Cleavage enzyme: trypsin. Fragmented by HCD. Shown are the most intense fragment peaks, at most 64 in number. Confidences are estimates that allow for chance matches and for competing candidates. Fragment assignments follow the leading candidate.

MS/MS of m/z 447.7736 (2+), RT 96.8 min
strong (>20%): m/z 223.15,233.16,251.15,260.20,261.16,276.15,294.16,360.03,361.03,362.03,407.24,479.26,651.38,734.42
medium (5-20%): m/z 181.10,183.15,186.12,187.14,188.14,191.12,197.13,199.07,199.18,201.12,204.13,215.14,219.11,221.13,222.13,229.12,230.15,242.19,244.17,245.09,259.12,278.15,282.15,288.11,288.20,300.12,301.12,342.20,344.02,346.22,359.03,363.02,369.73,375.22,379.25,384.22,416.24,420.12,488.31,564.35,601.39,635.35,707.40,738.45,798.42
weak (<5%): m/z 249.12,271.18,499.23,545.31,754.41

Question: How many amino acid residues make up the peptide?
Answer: Peptide length = 8 residues.

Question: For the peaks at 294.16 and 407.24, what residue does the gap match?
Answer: The match is leucine or isoleucine (L/I): gap 113.08, residue mass 113.08.

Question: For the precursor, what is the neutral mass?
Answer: That works out to 893.533 Da: (m/z − 1.00728) × 2.

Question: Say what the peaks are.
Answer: 242.19 = y_2-H2O | 260.20 = y_2 | 276.15 = b_3-H2O | 294.16 = b_3 | 342.20 = IID internal | 369.73 = y_6 2+ | 375.22 = y_3 | 379.25 = a_4 | 407.24 = b_4 | 479.26 = HIID internal | 488.31 = y_4 | 601.39 = y_5 | 635.35 = b_6 | 738.45 = y_6

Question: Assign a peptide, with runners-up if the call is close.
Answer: GVHIIDLK [secure]

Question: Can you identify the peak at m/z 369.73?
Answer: The signal at m/z 369.73 corresponds to y_6 2+, namely the last 6 residues (HIIDLK), charge 2+.

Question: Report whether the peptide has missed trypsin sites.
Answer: No missed cleavages.

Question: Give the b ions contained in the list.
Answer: b3, b4 and b6.

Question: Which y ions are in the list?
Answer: y2, y3, y4, y5 and y6.